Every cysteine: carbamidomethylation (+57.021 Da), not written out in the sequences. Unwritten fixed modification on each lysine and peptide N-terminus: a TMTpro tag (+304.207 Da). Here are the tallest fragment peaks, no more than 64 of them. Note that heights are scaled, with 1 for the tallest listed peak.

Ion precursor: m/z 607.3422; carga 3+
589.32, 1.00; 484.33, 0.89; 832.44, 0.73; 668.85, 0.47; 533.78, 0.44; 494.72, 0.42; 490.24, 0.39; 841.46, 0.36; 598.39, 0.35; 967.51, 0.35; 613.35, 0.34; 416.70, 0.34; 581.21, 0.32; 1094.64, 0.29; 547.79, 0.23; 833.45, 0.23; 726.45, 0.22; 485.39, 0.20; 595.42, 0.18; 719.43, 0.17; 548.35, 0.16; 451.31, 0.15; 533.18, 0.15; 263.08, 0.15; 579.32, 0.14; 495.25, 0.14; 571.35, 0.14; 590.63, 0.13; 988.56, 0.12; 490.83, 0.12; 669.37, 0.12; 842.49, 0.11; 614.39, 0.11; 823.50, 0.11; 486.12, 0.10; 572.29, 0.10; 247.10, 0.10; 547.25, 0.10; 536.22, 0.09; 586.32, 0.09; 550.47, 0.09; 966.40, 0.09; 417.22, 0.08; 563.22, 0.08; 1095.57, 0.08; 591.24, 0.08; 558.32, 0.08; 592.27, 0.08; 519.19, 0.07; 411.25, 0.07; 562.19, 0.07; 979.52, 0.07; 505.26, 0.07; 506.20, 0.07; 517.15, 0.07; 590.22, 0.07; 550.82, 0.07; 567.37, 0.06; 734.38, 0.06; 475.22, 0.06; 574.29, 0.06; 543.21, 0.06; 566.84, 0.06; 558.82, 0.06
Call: LEDGLFDLEPVLR
Estimated probability: 99%
Mods: only the fixed ones
Formula: C77[13C]7H135N17[15N]2O25
Calculated monoisotopic mass: 1819.0052 Da
Precursor mass error: -0.2 ppm
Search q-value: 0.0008
Observed mass: 1819.005 Da
Cleavage: one end was not made by the enzyme
What each peak is:
b5 2+	416.70
y4	484.33
y4 isotope	485.39
b6 2+	490.24
y8 2+	494.72
b2	547.25
b7 2+	547.79
b8-H2O 2+ or y5-H2O	595.42
y5	613.35
y5 isotope	614.39
b9 2+	668.85
b4	719.43
y6	726.45
b12 2+ or y7-H2O	823.50
b5	832.44
b5 isotope	833.45
y7	841.46
y7 isotope	842.49
b6	979.52
y8	988.56
b7	1094.64
b7 isotope	1095.57

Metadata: The sample was taken from Streptomyces formicae. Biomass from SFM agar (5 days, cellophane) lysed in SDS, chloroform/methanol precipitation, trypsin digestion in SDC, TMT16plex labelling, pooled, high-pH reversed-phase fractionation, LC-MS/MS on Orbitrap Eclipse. Experimental condition: material: whole-cell biomass; medium: SFM agar; time: 5 days growth. The digest was prepared with trypsin. These are CID spectra acquired on Orbitrap Eclipse. Fragment tolerance: 0.5 m/z.